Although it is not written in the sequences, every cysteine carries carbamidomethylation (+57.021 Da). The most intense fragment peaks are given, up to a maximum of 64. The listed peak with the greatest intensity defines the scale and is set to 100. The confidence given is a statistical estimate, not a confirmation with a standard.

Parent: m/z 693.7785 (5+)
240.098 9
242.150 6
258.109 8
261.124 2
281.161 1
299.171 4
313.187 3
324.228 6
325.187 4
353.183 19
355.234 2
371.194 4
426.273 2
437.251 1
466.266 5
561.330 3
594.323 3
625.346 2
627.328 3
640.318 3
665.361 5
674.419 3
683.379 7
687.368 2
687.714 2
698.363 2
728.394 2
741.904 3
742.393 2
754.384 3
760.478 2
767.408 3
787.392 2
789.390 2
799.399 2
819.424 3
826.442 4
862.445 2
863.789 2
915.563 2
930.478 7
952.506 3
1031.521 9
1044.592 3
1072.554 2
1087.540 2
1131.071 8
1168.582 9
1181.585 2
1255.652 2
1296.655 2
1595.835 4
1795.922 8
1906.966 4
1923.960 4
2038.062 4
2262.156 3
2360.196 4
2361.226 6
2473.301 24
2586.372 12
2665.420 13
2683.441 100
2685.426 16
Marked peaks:
240.098	b_2-H2O
242.150	internal QL
258.109	b_2
299.171	internal QAV
313.187	internal LQA
324.228	internal PLL
353.183	b_3-H2O
355.234	internal QLL
371.194	b_3
426.273	internal LLQA
437.251	internal LVSH
466.266	b_4-H2O
594.323	b_5-H2O
625.346	y_5
640.318	y_11-NH3^2
665.361	b_6-H2O
683.379	b_6
698.363	y_12^2
754.384	y_20^3
767.408	y_7
930.478	y_8
1031.521	y_9
1087.540	y_19^2
1131.071	y_20^2
1168.582	y_10
1296.655	y_11
1595.835	y_14
1795.922	y_16
1906.966	y_17-NH3
1923.960	y_17
2360.196	y_21
2473.301	y_22
2586.372	y_23
2665.420	y_24-H2O
2683.441	y_24
Best candidate: EQLLQAVPLLVSHLQAESIVQHTYAAHALER
How sure: high, 99%
Modified residues: none; Monoisotopic mass: 3463.8576 Da; Precursor error: -0.4 ppm; Explained intensity: 78%; Bond coverage: 19 of 30; Protein match: Exportin-2 (cse1l, Q7SZC2); Location: 498-528; Organism: Danio rerio; Residues whose order the peaks leave open: E1-Q2, L4-A6, H13-L14, A16-E17, S18-I19, H27-R31

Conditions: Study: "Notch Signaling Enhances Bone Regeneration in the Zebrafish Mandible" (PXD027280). The material is from Danio rerio. Homogenized mandible tissue protein (200 µg) digested by FASP with LysC and trypsin, C18 desalted; nanoUPLC 180 min reversed-phase gradient on Q Exactive HF, positive ESI, Top15 data-dependent HCD. The sample: material: regenerating mandible tissue. The protease used was trypsin. Instrument: Q Exactive HF. The software merged each recognised isotope cluster into one peak at charge 1.